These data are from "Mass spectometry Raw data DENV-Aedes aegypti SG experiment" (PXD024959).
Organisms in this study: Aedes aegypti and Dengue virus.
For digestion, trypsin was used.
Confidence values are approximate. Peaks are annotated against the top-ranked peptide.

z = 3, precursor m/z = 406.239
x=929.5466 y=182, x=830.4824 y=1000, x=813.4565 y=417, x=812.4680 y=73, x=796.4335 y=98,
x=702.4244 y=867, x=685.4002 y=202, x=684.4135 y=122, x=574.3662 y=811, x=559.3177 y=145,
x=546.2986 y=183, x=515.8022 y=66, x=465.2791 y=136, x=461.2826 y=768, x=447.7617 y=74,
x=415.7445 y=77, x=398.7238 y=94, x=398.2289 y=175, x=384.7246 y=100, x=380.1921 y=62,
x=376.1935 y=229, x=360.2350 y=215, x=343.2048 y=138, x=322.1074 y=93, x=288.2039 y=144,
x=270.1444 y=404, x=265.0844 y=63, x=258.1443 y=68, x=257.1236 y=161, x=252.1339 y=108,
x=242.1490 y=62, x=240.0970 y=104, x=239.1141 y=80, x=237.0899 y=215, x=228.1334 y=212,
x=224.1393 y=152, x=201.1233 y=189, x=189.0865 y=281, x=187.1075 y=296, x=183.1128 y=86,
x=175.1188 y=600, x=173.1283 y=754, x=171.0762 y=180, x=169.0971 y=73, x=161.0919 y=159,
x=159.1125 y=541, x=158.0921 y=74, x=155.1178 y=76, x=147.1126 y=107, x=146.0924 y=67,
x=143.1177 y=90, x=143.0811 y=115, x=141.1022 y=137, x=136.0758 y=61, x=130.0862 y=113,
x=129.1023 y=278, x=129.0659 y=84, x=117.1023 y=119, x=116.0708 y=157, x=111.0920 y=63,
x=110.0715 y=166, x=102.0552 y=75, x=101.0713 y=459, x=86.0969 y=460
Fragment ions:
175.1188  y1
360.2350  y2
461.2826  y3
574.3662  y4
702.4244  y5
830.4824  y6
415.7445  y6²⁺
929.5466  y7
465.2791  y7²⁺
515.8022  y8²⁺
559.3177  y9²⁺
187.1075  b2
158.0921  y1-NH3
343.2048  y2-NH3
684.4135  y5-H2O
685.4002  y5-NH3
812.4680  y6-H2O
813.4565  y6-NH3
169.0971  b2-H2O
270.1444  b3-H2O
159.1125  a2
161.0919  int. ST-CO
171.0762  int. ST-H2O
173.1283  int. TV-CO
183.1128  int. TV-H2O
189.0865  int. ST
201.1233  int. TV
228.1334  int. VQ
242.1490  int. QL
257.1236  int. QQ
86.0969  immonium L/I
101.0713  immonium Q
Sequence: VSTVQQLTK[Carbamidomethyl]R
Certainty: fairly confident, 90%
Other candidates: n/a
Theoretical neutral mass: 1215.6935 Da
Backbone bonds with an ion: 9 of 9